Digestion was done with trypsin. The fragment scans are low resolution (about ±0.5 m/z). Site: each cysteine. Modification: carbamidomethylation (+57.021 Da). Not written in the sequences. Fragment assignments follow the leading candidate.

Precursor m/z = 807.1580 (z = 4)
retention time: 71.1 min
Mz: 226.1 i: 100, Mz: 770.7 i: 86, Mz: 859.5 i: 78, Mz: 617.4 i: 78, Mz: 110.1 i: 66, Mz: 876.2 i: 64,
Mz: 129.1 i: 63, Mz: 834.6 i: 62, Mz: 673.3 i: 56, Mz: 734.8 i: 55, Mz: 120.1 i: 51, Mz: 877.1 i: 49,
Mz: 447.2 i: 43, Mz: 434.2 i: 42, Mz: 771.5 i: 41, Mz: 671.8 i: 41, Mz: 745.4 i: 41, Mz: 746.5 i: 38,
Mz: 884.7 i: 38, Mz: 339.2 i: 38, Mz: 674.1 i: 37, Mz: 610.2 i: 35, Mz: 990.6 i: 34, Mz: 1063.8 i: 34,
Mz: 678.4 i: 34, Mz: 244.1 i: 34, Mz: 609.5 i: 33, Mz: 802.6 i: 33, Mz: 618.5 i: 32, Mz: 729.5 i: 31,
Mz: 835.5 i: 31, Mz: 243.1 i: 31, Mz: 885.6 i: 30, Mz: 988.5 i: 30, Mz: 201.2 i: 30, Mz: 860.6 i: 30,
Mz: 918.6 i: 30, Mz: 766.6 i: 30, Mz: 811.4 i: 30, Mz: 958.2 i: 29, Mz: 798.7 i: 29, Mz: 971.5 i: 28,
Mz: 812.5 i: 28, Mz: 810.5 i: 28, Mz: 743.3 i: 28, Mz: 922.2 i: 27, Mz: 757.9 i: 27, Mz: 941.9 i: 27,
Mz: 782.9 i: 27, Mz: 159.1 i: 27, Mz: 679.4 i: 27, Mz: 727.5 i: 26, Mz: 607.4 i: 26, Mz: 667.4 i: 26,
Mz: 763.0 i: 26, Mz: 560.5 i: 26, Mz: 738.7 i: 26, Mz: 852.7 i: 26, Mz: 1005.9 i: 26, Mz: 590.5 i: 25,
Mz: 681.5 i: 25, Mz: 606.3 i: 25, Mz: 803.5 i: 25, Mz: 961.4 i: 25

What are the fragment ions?
imm(H) (110.1); b2 (129.1); b3 (226.1); b5 (434.2); y4 (447.2); y5 (560.5); b18+++ (590.5); y6 (617.4); y6 isotope (618.5); b14++ (678.4); y7-H2O (727.5); b15++ (734.8); y7 (745.4); b16++ (770.7); precursor-H2O++++ (802.6); b17++ (834.6); y8 (859.5); y8 isotope (860.6); b19++ (941.9); y9-NH3 (971.5); y9 (988.5); b20++ (1005.9)

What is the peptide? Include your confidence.
  GAPAHPGLAELGHM[+15.9949]LAQTLQDLENQGINTGR, 98%

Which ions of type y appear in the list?
y4, y5, y6, y7, y8 and y9.

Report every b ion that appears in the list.
b2, b3, b5, b14, b15, b16, b17, b18, b19 and b20.